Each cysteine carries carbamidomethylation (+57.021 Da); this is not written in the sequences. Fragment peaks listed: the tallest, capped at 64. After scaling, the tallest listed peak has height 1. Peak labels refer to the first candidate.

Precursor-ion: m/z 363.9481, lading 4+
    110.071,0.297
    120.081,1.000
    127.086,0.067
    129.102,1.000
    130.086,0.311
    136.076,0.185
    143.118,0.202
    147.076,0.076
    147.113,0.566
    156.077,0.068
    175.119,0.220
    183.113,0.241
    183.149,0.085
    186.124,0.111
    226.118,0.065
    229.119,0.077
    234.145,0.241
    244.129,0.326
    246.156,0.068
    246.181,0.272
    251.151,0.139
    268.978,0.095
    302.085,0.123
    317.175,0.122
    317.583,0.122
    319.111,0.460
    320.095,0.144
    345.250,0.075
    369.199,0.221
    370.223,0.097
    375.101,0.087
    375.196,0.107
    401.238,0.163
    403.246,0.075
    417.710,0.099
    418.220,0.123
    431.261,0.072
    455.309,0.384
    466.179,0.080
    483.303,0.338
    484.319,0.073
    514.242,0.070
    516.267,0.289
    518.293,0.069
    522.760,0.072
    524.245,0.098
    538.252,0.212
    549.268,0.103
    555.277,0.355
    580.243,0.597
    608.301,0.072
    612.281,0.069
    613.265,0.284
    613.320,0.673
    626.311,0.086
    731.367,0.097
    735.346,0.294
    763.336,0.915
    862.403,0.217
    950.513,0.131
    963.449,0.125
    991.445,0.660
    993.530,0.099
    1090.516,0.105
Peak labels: 147.113 y_1 +K, 246.181 y_2 +V, 345.250 y_3 +V, 229.119 b_2 +EV, 129.102 y_1-18, 130.086 y_1-17, 763.336 b_7-18, 862.403 b_8-18, 991.445 b_9-18, 1090.516 b_10-18, 110.071 imm H
Sequences that fit:
1) EVDKGDHVEVVVK 90%
Matched intensity: 31%
Neutral mass: 1451.763 Da

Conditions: The sample was digested using trypsin. MS instrument: Orbitrap Exploris 480.